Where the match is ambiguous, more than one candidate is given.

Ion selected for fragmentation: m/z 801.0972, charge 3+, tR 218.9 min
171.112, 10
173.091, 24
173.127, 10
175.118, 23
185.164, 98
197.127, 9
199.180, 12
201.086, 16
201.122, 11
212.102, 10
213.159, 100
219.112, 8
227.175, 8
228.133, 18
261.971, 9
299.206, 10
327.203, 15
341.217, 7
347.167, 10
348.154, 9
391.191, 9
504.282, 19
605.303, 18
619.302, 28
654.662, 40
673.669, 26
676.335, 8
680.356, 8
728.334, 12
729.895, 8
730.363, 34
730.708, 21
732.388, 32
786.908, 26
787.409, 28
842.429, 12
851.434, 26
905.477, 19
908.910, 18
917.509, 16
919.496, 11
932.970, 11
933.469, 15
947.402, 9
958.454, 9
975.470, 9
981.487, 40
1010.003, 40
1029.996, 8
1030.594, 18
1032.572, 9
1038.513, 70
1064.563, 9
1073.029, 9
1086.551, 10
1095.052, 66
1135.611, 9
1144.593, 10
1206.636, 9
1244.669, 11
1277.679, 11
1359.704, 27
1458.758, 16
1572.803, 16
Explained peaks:
175.118	y1
391.191	y3
504.282	y4
619.302	y5
732.388	y6
917.509	y7
1030.594	y8
1244.669	y10
1359.704	y11
680.356	y11++
1458.758	y12
729.895	y12++
1572.803	y13
786.908	y13++
851.434	y14++
932.970	y15++
981.487	y16++
1010.003	y17++
1038.513	y18++
1095.052	y19++
1144.593	y20++
213.159	b2
842.429	y14-H2O++
1029.996	y18-NH3++
1086.551	y19-NH3++
185.164	a2
171.112	int(LG)
173.127	int(LS-CO)
201.122	int(LS)
212.102	int(GGP)
228.133	int(LGG)
299.206	int(LK[+57.0215])
327.203	int(VLGG)
787.409	y13++ M+1
933.469	y15++ M+1
Putative IDs:
1) IVLGGPYENVDDVLK[+57.0215]LDLSER - 90%
Formula: C106H173N27O36; Calculated monoisotopic mass: 2400.2537 Da; Error: +6.7 ppm; Bond coverage: 18 of 20; Measured neutral mass: 2400.270 Da

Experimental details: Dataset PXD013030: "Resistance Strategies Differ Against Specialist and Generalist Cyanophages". Recorded for this sample: organism: Synechococcus; treatment: cyanophage infection. Digest: trypsin. The instrument in this experiment was Q Exactive; ions were fragmented by HCD.